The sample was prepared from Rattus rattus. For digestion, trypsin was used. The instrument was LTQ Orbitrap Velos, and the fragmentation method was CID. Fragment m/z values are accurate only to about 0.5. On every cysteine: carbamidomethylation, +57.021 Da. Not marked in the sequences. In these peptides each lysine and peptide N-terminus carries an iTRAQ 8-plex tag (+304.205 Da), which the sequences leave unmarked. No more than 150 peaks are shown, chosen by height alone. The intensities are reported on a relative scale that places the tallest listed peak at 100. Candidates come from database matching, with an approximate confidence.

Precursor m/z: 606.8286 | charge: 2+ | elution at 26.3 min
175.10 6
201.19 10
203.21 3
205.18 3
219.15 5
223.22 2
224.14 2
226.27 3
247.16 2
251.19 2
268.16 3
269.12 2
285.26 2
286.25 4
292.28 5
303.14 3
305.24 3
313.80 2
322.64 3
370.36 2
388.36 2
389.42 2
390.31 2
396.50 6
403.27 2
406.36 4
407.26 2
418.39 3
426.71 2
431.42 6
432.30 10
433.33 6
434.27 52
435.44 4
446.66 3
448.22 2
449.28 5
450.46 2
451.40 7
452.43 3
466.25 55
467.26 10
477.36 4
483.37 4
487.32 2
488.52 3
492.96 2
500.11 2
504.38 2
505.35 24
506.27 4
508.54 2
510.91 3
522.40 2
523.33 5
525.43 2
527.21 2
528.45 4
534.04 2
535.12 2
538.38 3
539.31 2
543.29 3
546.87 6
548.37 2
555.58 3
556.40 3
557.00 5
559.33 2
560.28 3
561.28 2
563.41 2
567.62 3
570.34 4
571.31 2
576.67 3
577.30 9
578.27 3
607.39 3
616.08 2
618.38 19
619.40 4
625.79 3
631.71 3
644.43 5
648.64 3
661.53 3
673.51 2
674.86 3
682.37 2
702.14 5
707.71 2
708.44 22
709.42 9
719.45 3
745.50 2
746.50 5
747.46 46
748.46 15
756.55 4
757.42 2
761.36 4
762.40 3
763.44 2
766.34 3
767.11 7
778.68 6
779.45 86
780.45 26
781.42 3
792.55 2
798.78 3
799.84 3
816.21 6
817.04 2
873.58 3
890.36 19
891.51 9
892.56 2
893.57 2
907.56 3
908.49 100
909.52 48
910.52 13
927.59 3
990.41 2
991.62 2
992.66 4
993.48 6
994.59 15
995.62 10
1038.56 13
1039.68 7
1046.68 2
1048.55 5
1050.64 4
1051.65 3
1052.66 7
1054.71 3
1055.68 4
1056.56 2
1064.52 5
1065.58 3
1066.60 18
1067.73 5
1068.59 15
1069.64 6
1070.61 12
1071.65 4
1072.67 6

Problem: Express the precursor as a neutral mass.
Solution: (m/z − 1.00728) × 2 = 1211.643 Da.

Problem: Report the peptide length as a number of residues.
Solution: Peptide length = 7 residues.

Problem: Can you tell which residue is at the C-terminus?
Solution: The residue is arginine (R).

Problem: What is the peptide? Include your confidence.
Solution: EALEYQR
ID confidence: 98%

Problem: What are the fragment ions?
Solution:
- 175.10: y1
- 303.14: y2
- 406.36: a1
- 434.27: b1
- 435.44: b1 iso1
- 448.22: y3-H2O
- 449.28: y3-NH3
- 466.25: y3
- 467.26: y3 iso1
- 477.36: a2
- 487.32: b2-H2O
- 505.35: b2
- 506.27: b2 iso1
- 577.30: y4-H2O
- 618.38: b3
- 619.40: b3 iso1
- 708.44: y5
- 709.42: y5 iso1
- 747.46: b4
- 748.46: b4 iso1
- 779.45: y6
- 780.45: y6 iso1
- 910.52: b5
- 1038.56: b6
- 1039.68: b6 iso1

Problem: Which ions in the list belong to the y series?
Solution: y1, y2, y3, y5 and y6.